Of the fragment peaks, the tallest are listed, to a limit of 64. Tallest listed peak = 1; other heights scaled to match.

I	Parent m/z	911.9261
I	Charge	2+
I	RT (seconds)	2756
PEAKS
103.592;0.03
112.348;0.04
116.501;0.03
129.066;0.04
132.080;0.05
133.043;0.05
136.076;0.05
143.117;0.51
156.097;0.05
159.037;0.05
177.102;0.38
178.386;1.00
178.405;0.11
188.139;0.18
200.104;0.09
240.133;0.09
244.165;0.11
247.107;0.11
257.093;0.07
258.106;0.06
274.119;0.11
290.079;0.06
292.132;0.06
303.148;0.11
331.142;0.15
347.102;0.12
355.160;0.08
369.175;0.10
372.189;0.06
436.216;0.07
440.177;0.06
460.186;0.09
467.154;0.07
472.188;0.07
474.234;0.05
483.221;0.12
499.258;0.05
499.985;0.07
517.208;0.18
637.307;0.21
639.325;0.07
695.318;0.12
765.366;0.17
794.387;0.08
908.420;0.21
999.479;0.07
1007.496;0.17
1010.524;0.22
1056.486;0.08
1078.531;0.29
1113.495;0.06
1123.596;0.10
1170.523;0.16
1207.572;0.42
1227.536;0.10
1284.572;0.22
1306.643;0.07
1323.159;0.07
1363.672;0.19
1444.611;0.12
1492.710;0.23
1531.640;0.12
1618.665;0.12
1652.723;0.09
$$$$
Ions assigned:
mz,ion
436.216,y(4)
695.318,y(6) +C(cam)V
794.387,y(7) +V
908.420,y(8) +N
1007.496,y(9) +V
1078.531,y(10) +A
1207.572,y(11) +E
1306.643,y(12) +V
1363.672,y(13) +G
1492.710,y(14) +E
1652.723,y(15) +C(cam)
331.142,b(2) +(cam)-LC(cam)
460.186,b(3) +E
517.208,b(4) +G
143.117,a(1)
303.148,a(2)
347.102,internal-C(cam)EG
133.043,immonium C(cam)
Top hit: (cam)-LC(cam)EGVEAVNVC(cam)VSSSR
Certainty: probable
Modified residues: carbamidomethylation on the N-terminus, carbamidomethylation on C2 and carbamidomethylation on C11
Precursor mass error: +1.5 ppm
Matched intensity: 37%
Bonds covered: 11 of 15
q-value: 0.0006
Protein: Keratin, type II cuticular Hb3 (KRT83, P78385)
Protein positions: 422-437
Taxon: Homo sapiens
Precursor neutral mass: 1821.838 Da
Order not shown by the fragments: C11-V12, S13-R16

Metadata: The sample comes from Homo sapiens. Conditions of this sample: material: facial skin (microdermabrasion sample). The sample was digested using trypsin. The spectra come from Orbitrap Fusion Lumos, and fragmentation was by HCD.